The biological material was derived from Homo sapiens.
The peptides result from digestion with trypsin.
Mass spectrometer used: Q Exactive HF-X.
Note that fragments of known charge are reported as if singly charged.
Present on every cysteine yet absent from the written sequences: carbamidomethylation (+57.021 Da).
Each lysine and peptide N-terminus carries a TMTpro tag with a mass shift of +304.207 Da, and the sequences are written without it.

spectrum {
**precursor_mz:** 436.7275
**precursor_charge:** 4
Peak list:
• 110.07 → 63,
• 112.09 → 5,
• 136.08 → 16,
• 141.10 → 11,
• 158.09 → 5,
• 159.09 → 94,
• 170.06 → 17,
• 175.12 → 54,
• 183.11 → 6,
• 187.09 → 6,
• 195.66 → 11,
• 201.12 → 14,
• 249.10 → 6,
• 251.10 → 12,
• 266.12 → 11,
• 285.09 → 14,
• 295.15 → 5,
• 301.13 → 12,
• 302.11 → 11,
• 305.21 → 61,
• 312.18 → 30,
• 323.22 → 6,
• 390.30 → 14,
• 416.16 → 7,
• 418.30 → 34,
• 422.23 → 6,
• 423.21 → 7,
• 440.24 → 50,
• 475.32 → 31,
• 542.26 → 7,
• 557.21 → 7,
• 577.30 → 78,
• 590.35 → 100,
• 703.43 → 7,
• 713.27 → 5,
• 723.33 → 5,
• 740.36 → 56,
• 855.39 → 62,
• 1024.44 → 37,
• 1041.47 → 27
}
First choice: LGDLWDYHQHR 99%
Mods: only the fixed ones | Mass error: -0.3 ppm | Bonds covered: 10 of 10 | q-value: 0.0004 | Species: Homo sapiens | Order not shown by the fragments: none
Labelled peaks: 590.35 (b3) | 159.09 (imm. W) | 577.30 (y4) | 110.07 (imm. H) | 855.39 (y6) | 305.21 (intact tag) | 740.36 (y5) | 175.12 (y1) | 440.24 (y3) | 1024.44 (y7-NH3) | 418.30 (b1) | 475.32 (b2) | 312.18 (y2) | 1041.47 (y7) | 136.08 (imm. Y) | 390.30 (a1) | 301.13 (int. YH) | 302.11 (int. WD) | 266.12 (int. HQ) | 416.16 (int. DYH) | 703.43 (b4) | 423.21 (y3-NH3) | 422.23 (y3-H2O) | 112.09 (imm. R-NH3) | 295.15 (y2-NH3) | 158.09 (y1-NH3) | 723.33 (y5-NH3)